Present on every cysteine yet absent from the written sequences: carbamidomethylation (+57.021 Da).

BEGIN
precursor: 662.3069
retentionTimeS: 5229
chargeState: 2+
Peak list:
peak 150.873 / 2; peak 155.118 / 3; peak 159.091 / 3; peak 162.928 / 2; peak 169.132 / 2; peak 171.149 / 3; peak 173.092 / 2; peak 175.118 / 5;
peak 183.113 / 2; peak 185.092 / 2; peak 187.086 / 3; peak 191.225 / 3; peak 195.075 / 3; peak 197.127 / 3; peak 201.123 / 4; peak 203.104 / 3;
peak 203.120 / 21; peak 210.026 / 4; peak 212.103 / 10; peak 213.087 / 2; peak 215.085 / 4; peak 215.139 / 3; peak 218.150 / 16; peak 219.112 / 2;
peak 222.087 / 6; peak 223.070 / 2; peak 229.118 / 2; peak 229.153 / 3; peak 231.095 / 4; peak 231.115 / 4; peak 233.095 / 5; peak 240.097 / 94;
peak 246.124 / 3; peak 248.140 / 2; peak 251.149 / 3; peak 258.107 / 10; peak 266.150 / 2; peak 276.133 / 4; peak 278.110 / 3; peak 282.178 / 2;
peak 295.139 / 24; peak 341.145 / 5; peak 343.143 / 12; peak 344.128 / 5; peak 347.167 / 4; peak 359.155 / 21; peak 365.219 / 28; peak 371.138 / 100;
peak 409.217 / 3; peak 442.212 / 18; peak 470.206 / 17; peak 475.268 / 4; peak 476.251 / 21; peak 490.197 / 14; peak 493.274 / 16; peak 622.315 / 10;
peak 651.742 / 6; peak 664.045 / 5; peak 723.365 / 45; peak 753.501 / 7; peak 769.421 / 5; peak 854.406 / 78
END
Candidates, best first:
- [Gln->pyro-Glu]-QQMVMTEQFAK (prob. 99%)
Modifications: cyclisation to pyroglutamate on the N-terminus | Formula: C57H90N14O18S2 | Precursor error: -0.5 ppm | Bonds covered: 8 of 10 | Order taken from the database: Q1-Q2, A10-K11
Interpreted peaks: 371.138 [b3]; 240.097 [b2]; 854.406 [y7]; 723.365 [y6]; 365.219 [y3]; 476.251 [y4-NH3]; 203.120 [internal-MV-CO]; 359.155 [internal-TEQ]; 442.212 [a4]; 470.206 [b4]; 218.150 [y2]; 493.274 [y4]; 490.197 [internal-MTEQ]; 343.143 [a3]; 212.103 [a2]; 622.315 [y5]; 258.107 [internal-EQ]; 222.087 [b2-H2O]; 233.095 [internal-MT]; 341.145 [internal-TEQ-H2O]; 231.095 [internal-TE]; 276.133 [internal-QF]; 231.115 [internal-MV]; 215.085 [internal-MT-H2O]; 475.268 [y4-H2O]; 201.123 [y2-NH3]; 203.104 [internal-TE-CO]; 248.140 [internal-QF-CO]; 213.087 [internal-TE-H2O]; 223.070 [b2-NH3]; 219.112 [internal-FA]

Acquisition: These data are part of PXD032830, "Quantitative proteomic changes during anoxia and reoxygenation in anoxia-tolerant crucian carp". The sample: organism: Carassius carassius. For digestion, trypsin was used. Mass spectrometer: Q Exactive.